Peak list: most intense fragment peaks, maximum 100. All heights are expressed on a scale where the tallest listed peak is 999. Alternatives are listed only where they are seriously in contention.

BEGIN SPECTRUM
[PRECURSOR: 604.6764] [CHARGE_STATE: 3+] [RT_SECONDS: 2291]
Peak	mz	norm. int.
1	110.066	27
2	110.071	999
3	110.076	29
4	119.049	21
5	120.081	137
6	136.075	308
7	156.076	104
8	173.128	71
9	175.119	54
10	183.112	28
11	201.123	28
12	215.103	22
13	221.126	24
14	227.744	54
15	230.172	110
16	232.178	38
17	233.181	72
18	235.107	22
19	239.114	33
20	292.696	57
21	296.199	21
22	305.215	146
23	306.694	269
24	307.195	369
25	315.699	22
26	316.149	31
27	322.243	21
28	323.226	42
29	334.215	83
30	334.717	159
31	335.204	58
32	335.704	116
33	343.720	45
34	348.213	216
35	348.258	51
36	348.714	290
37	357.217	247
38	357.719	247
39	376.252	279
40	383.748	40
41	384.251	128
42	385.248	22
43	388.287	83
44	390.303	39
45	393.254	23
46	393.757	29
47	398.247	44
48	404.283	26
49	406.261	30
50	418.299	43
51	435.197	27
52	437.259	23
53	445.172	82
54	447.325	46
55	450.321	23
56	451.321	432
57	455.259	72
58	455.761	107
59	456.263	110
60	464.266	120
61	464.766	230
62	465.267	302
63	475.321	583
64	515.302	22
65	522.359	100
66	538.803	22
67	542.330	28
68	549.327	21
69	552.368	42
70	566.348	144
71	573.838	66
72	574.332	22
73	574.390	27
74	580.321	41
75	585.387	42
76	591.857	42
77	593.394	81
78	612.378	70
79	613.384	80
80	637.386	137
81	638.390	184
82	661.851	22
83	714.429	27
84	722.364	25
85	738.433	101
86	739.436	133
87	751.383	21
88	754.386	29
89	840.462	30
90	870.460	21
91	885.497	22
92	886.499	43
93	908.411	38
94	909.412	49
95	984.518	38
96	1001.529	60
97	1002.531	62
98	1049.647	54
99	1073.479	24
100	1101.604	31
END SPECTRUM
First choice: [+304.2071]-AVHTVDFTADK[+304.2071]
Match probability: 0.99
Chemical formula: C69[13C]14H132N16[15N]4O24
Intensity explained: 45%
Bond coverage: 9 of 10
From protein: U3 small nucleolar RNA-associated protein 15 homolog (UTP15, Q8TED0)
Protein positions: 124-134
Matched peaks: 110.07 is Imm-H; 475.32 is b2; 451.32 is y1; 376.25 is b1; 306.69 is b3(2+); 357.22 is b4(2+); 348.21 is b4-H2O(2+); 305.22 is tag ion; 566.35 is y2; 637.39 is y3; 120.08 is Imm-F; 464.27 is b6(2+); 738.43 is y4; 455.26 is b6-H2O(2+); 173.13 is int TV-CO; 612.38 is b3; 348.26 is a1; 447.33 is a2; 239.11 is int HT; 316.15 is int TVD; 183.11 is int TV-H2O; 201.12 is int TV; 885.50 is y5; 215.10 is int VD; 549.33 is y2-NH3

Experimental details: Source species: Homo sapiens. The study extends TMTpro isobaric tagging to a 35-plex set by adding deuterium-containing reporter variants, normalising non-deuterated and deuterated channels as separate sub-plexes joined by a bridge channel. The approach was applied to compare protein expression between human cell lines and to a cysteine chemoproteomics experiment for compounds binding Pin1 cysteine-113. Experimental condition: material: cells. Enzymatic digestion was performed using trypsin. The data were collected using HCD fragmentation.